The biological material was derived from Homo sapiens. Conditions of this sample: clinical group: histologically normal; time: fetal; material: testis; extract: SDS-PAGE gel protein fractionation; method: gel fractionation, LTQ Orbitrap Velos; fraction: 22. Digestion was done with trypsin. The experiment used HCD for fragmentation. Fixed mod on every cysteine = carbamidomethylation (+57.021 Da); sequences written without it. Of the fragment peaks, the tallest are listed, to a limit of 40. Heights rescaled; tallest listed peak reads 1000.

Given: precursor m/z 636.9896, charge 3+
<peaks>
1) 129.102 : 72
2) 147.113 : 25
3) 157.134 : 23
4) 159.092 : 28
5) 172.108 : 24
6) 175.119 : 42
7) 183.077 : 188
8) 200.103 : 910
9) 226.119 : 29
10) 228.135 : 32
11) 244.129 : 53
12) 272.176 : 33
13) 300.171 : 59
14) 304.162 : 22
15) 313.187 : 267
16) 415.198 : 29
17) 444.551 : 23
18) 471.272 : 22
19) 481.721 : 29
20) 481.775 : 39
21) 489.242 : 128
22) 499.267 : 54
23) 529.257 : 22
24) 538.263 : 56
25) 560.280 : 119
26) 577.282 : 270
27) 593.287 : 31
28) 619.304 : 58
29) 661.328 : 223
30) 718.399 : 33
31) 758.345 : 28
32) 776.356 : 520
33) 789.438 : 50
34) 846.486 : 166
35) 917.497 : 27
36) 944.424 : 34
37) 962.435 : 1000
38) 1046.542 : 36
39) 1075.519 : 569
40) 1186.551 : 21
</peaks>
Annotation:
159.092 imm. W
175.119 y1
272.176 int. LW-CO
300.171 int. LW
304.162 y2
415.198 y3-NH3
481.721 y8 2+
489.242 y4
529.257 y9-H2O 2+
538.263 y9 2+
560.280 y5
593.287 y10-H2O 2+
661.328 y6
758.345 y7-H2O
776.356 y7
944.424 y8-H2O
962.435 y8
1075.519 y9
1186.551 y10-NH3
Sequence: GQ(deam)RIHLQLWDTAGQER
Assignment confidence: tentative
Alternative assignments: GQRIHLQ(deam)LWDTAGQER, doubtful; GQRIHLQLWDTAGQER with an M+1 precursor, doubtful
Source protein: Ras-related protein Rab-27A (RAB27A, P51159)
Protein positions: 65-80
Species: Homo sapiens